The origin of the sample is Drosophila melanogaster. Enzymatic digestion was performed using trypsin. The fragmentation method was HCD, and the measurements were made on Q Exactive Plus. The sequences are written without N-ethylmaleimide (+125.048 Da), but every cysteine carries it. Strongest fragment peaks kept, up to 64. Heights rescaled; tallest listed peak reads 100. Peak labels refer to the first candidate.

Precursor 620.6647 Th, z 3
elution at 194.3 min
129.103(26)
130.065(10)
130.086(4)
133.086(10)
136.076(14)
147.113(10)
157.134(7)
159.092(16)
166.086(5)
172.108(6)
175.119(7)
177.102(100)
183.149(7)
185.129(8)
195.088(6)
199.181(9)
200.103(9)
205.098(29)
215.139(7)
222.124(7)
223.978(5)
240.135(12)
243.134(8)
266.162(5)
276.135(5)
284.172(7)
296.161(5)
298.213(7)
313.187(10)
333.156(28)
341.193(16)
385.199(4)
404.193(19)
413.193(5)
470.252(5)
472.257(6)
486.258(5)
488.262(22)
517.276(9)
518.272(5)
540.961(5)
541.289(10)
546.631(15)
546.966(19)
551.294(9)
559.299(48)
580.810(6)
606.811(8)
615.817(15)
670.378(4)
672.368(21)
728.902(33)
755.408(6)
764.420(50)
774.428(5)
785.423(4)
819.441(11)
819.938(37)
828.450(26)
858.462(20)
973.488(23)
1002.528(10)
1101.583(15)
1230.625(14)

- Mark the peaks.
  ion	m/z
y1 +K	147.113
y2 +H	284.172
y3 +G	341.193
y4 +F	488.262
y5 +A	559.299
y7 +WL	858.462
y8 +D	973.488
y9 +K	1101.583
y9²⁺	551.294
y10 +E	1230.625
y10²⁺	615.817
y12²⁺ +LI	728.902
y13²⁺ +A	764.420
y14²⁺ +Q	828.450
b2 +GF	205.098
b3 +Q	333.156
b4 +A	404.193
b5 +L	517.276
b9	1002.528
y1-H2O	129.103
y1-NH3	130.086
y2-H2O	266.162
y4-H2O	470.252
y10-H2O²⁺	606.811
y13-H2O²⁺	755.408
y14-H2O²⁺	819.441
y14-NH3²⁺	819.938
a2	177.102
int. AL-CO	157.134
int. QA-CO	172.108
int. AL	185.129
int. GH	195.088
int. QA	200.103
int. IE-CO	215.139
int. IE	243.134
int. FQ	276.135
int. ALI	298.213
int. QAL	313.187
int. AFGH	413.193
int. IEKD	486.258
imm. W	159.092

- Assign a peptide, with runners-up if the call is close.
  GFQALIEKDWLAFGHK
Reliability: 0.99
Lower-ranked matches: -

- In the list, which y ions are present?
  y1, y2, y3, y4, y5, y7, y8, y9, y10, y12, y13 and y14.

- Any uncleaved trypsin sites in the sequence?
  The missed-cleavage count is 1, with no cut after K8.